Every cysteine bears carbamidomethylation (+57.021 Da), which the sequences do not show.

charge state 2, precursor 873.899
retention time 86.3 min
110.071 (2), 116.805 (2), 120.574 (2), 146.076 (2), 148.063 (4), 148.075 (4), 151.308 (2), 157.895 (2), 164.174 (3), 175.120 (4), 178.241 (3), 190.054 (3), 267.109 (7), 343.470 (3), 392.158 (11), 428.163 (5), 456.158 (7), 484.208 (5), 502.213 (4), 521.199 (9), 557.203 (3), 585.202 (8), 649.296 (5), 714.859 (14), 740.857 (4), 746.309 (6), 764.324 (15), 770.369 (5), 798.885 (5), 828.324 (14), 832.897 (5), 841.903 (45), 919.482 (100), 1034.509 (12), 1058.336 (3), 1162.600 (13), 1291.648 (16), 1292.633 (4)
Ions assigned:
110.07	imm H
175.12	y1
190.05	b1
267.11	int. EH
392.16	b3-CH4SO
428.16	a3
456.16	b3
521.20	b4-CH4SO
557.20	a4
585.20	b4
649.30	b5-CH4SO
714.86	y11²⁺
764.32	b6-CH4SO
770.37	y12-H2O²⁺
828.32	b6
841.90	prec-CH4SO²⁺
919.48	y7
1034.51	y8
1162.60	y9
1291.65	y10
Likeliest peptide: (+42.01)-M(+15.99)EHEKDPGWQYLR - 99%
Mods: acetylation on the N-terminus and oxidation on M1
Share of listed intensity explained: 82%
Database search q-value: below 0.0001
From protein: Myosin-4 (unc-54, P02566)
Residues: 1-13
Taxon: Caenorhabditis elegans
Observed mass: 1745.783 Da

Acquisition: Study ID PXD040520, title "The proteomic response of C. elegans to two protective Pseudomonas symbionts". Biological source: Caenorhabditis elegans. enzyme=trypsin. Instrument = Orbitrap Fusion Lumos; fragmentation = HCD.